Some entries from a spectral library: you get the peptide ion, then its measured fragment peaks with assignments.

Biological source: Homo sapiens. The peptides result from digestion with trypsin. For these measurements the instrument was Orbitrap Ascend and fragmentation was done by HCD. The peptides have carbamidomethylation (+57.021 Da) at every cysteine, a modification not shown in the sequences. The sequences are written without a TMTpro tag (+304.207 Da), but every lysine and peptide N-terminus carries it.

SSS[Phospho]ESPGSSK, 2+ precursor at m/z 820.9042
BEGIN PEAKS
230.17 ... 6
233.18 ... 2
305.21 ... 4 "tag ion"
364.25 ... 1 "a1"
388.29 ... 1
392.25 ... 6 "b1"
451.32 ... 5 "y1"
461.27 ... 1 "b2-H2O"
479.28 ... 2 "b2"
525.80 ... 2
538.35 ... 4 "y2"
548.30 ... 6 "b3-H3PO4"
625.38 ... 2 "y3"
659.33 ... 1
677.34 ... 6 "b4-H3PO4"
682.41 ... 3 "y4"
695.35 ... 2
746.36 ... 6
747.90 ... 2
753.91 ... 5
756.91 ... 8
761.45 ... 1 "y5-H2O"
762.91 ... 44
764.37 ... 5 "b5-H3PO4"
771.92 ... 100 "parent-H3PO4++"
775.32 ... 1 "b4"
779.46 ... 24 "y5"
780.92 ... 23
782.38 ... 3
802.89 ... 2
811.90 ... 8 "parent-H2O++"
844.34 ... 5 "b5-H2O"
862.35 ... 2 "b5"
866.49 ... 8 "y6"
977.52 ... 1 "y7-H2O"
987.47 ... 1
995.53 ... 4 "y7"
1005.48 ... 1 "b8-H3PO4"
1064.55 ... 3 "y8-H3PO4"
1092.51 ... 1 "b9-H3PO4"
1133.58 ... 3
1151.58 ... 3 "y9-H3PO4"
1238.62 ... 2
1295.65 ... 2
1313.66 ... 2
1346.67 ... 2
1350.68 ... 1
1351.68 ... 2
1352.68 ... 3
1355.70 ... 1
1357.70 ... 1
1358.70 ... 2
1362.69 ... 1
1363.68 ... 6
1364.68 ... 6
1366.69 ... 4
1368.69 ... 4
1369.70 ... 6
1380.70 ... 3
1381.69 ... 7
1382.69 ... 7
1384.70 ... 4
1385.70 ... 5
1386.70 ... 5
1387.71 ... 9
1399.70 ... 2
1403.71 ... 1
1405.72 ... 1
1479.67 ... 2
1480.67 ... 2
1482.67 ... 2
1485.68 ... 3
END PEAKS
P(correct): 0.98

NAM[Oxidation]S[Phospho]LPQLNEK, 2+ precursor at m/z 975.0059
BEGIN PEAKS
226.12 ... 3 "internal-PQ"
230.17 ... 11
233.18 ... 3
305.21 ... 8 "tag ion"
388.29 ... 4
391.26 ... 7 "a1"
419.26 ... 19 "b1"
451.32 ... 18 "y1"
453.25 ... 2 "internal-PQLN"
462.30 ... 4 "a2"
490.29 ... 14 "b2"
545.34 ... 1
562.35 ... 2 "y2-H2O"
573.33 ... 5 "b3-CH4SO"
580.36 ... 10 "y2"
582.29 ... 2 "internal-PQLNE"
637.33 ... 8 "b3"
642.35 ... 11
677.38 ... 2 "y3-NH3"
694.41 ... 18 "y3"
706.35 ... 17 "b4-H3PO4"
724.36 ... 2
727.44 ... 6
755.44 ... 21
773.45 ... 5
791.44 ... 7
801.43 ... 2
803.44 ... 2
807.49 ... 14 "y4"
809.45 ... 1
819.43 ... 35 "b5-H3PO4"
837.44 ... 5
875.47 ... 2
877.48 ... 2
885.01 ... 9
885.50 ... 11
894.02 ... 100
903.02 ... 21
917.01 ... 9
926.02 ... 87 "parent-H3PO4++"
934.00 ... 3
935.02 ... 21
935.54 ... 3 "y5"
943.01 ... 32 "parent-CH4SO++"
966.00 ... 3 "parent-H2O++"
980.54 ... 3
997.56 ... 2
1014.59 ... 5 "y6-H2O"
1015.58 ... 4 "y6-NH3"
1031.60 ... 2
1032.50 ... 1
1032.60 ... 71 "y6"
1044.55 ... 4 "b7-H3PO4"
1093.63 ... 3
1127.67 ... 2 "y7-H2O"
1142.53 ... 2 "b7"
1145.68 ... 13 "y7"
1157.63 ... 3 "b8-H3PO4"
1196.69 ... 2
1214.70 ... 8 "y8-H3PO4"
1240.69 ... 4
1271.67 ... 3 "b9-H3PO4"
1297.75 ... 4
1336.72 ... 3
1354.73 ... 3
1361.75 ... 2 "y9-H3PO4"
1368.78 ... 3
1400.72 ... 3 "b10-H3PO4"
1432.77 ... 2 "y10-H3PO4"
1482.83 ... 3
1546.83 ... 2
1557.87 ... 2
1607.88 ... 1
1608.87 ... 3
1612.88 ... 1
1613.89 ... 3
1614.89 ... 3
1621.87 ... 2
1624.90 ... 2
1625.90 ... 9
1629.90 ... 11
1631.91 ... 16
1643.90 ... 2
1647.91 ... 2
1649.92 ... 2
1672.88 ... 2
1676.88 ... 2
1677.88 ... 2
1678.88 ... 3
1688.90 ... 2
1689.90 ... 8
1693.90 ... 6
1695.91 ... 12
1707.89 ... 2
1713.93 ... 1
1723.89 ... 2
1729.90 ... 2
1787.87 ... 3
1791.87 ... 2
1793.88 ... 3
END PEAKS
P(correct): 0.99

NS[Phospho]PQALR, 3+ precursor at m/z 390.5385
BEGIN PEAKS
121.04 ... 2
122.02 ... 2
122.06 ... 2
137.03 ... 3
137.07 ... 2
139.05 ... 2
139.09 ... 22
150.02 ... 2
154.10 ... 2
155.08 ... 3
156.11 ... 7
157.06 ... 2
157.10 ... 1
157.11 ... 2 "y1-H2O"
157.13 ... 11 "internal-AL-CO"
158.09 ... 23 "y1-NH3"
167.08 ... 18
175.12 ... 73 "y1"
179.08 ... 2
182.09 ... 3
184.11 ... 1
185.13 ... 3 "internal-AL"
198.12 ... 2 "internal-PQ-CO"
200.10 ... 1 "internal-QA"
206.09 ... 2
208.11 ... 7
208.13 ... 9
219.08 ... 21
221.64 ... 4
222.13 ... 3
224.10 ... 1
226.12 ... 7 "internal-PQ"
229.64 ... 15
230.17 ... 3
230.65 ... 6
235.64 ... 2 "y4-NH3++"
236.10 ... 2
236.13 ... 3
244.64 ... 19
248.19 ... 3
250.12 ... 3
253.13 ... 3
256.66 ... 40
270.16 ... 2
270.17 ... 1
270.66 ... 61
271.18 ... 14 "y2-NH3"
275.16 ... 1
278.11 ... 7
278.67 ... 3
279.17 ... 100
283.16 ... 5
284.17 ... 9 "y5-NH3++"
284.66 ... 1
288.20 ... 28 "y2"
290.17 ... 5
292.68 ... 11 "y5++"
293.17 ... 6
295.14 ... 5
295.18 ... 1
297.16 ... 3 "internal-PQA"
298.68 ... 2
301.68 ... 19
304.23 ... 3
305.21 ... 22 "tag ion"
313.19 ... 1 "internal-QAL"
321.24 ... 2
322.24 ... 27
324.20 ... 6
327.19 ... 4 "y6-H3PO4++"
334.69 ... 1
342.21 ... 4 "y3-NH3"
357.20 ... 4
358.67 ... 3
359.24 ... 84 "y3"
369.22 ... 4
409.26 ... 1
410.24 ... 1 "internal-PQAL"
415.26 ... 3
418.25 ... 2
419.26 ... 81 "b1"
443.26 ... 6
445.27 ... 8
452.26 ... 3
458.27 ... 2
459.25 ... 3
460.28 ... 7
469.29 ... 9 "y4-H2O"
470.27 ... 88 "y4-NH3"
471.25 ... 3
487.30 ... 57 "y4"
488.28 ... 25 "b2-H3PO4"
497.28 ... 9
506.29 ... 1
549.31 ... 4
567.33 ... 3 "y5-NH3"
582.33 ... 3
584.35 ... 22 "y5"
585.33 ... 5 "b3-H3PO4"
602.36 ... 1
END PEAKS
P(correct): 0.99